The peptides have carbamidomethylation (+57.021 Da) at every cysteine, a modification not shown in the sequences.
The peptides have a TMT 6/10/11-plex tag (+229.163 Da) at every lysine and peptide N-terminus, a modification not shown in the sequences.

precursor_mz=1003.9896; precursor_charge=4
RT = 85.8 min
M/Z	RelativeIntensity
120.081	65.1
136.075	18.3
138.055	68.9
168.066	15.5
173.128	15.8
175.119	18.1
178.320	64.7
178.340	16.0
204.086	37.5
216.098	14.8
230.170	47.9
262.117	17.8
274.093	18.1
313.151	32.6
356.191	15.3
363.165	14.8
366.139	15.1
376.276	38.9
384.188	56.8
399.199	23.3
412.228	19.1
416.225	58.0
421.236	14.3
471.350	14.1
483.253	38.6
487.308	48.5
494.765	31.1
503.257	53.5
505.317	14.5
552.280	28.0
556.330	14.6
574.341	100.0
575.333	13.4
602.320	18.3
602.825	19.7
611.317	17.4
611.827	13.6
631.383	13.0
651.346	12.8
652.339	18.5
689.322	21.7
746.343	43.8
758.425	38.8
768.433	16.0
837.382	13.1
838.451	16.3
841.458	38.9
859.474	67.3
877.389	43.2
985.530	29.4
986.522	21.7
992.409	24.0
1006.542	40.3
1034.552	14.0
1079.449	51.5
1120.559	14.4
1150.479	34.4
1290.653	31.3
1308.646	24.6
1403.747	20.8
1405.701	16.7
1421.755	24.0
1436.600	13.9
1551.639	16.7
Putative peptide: SAVSPSTFNTSIPTNAVSVVSSVDSAQASDMGGESPGSR (90%)
PTMs: only the fixed ones
Calculated mass: 4011.9170 Da
Precursor error: +3.1 ppm
Share of listed intensity explained: 60%
Backbone bonds with an ion: 17 of 38
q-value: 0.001
Protein: Lipopolysaccharide-responsive and beige-like anchor protein (LRBA, P50851)
Protein positions: 1733-1771
Species: Homo sapiens
Observed mass: 4011.929 Da
Fragment annotation: {"b4+": 574.34, "b7+": 859.47, "immonium F": 120.08, "y4+": 416.23, "internal-PTNA": 384.19, "y5+": 503.26, "y11+": 1079.45, "b3+": 487.31, "whole tag": 230.17, "y8+": 746.34, "y9+": 877.39, "b8+": 1006.54, "b7-H2O+": 841.46, "b6+": 758.43, "internal-PTNAV": 483.25, "y12+": 1150.48, "internal-PTN": 313.15, "b11-H2O+": 1290.65, "y10+": 992.41, "b12+": 1421.76, "y4-NH3+": 399.20, "y7+": 689.32, "b12-H2O+": 1403.75, "y1+": 175.12, "internal-FN": 262.12, "y16+": 1551.64, "internal-NT": 216.10, "internal-TFN": 363.17, "b4-H2O+": 556.33, "y15+": 1436.60}

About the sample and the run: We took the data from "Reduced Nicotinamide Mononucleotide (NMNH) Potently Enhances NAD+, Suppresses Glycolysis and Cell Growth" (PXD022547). Sample from Homo sapiens. Recorded for this sample: material: cultured cells. Enzymatic digestion was performed using trypsin. Instrument: Orbitrap Fusion Lumos, HCD.